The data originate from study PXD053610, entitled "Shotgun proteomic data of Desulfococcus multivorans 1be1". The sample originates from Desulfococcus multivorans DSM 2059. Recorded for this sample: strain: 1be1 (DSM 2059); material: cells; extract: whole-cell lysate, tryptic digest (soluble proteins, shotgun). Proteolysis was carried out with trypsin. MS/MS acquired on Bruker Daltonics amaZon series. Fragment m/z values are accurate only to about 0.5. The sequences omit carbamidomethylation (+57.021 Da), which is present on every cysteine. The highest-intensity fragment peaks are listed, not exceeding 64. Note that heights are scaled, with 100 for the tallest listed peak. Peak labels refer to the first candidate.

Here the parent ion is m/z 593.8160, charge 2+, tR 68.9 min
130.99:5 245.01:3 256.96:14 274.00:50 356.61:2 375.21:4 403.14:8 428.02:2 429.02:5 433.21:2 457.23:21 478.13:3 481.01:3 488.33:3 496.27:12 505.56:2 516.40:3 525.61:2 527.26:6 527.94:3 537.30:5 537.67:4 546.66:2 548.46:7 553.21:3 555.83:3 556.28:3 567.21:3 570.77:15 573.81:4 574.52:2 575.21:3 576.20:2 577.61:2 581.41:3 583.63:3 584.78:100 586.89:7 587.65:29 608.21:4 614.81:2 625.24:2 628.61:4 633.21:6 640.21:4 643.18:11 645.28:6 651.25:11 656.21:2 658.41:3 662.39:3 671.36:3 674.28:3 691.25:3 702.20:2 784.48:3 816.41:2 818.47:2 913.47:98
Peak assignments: {"403.14": "y_3 +EVR", "516.40": "y_4 +I", "816.41": "y_7 +TQA", "913.47": "y_8 +P", "457.23": "y_8^2", "671.36": "b_6", "784.48": "b_7 +I", "643.18": "a_6", "256.96": "y_2-17 or b_2-17", "274.00": "b_2 or y_2", "584.78": "precursor-18^2"}
Interpretation: ICPTQAIEVR
Assignment confidence: 0.99
Molecular formula: C50H87N15O16S
Theoretical neutral mass: 1185.6176 Da
Precursor error: -0.1 ppm
Matched intensity: 59%
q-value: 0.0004
From protein: Adenylylsulfate reductase, beta subunit (dsmv_0619, S7UPH6)
Protein's organism: Desulfococcus multivorans
Observed mass: 1185.617 Da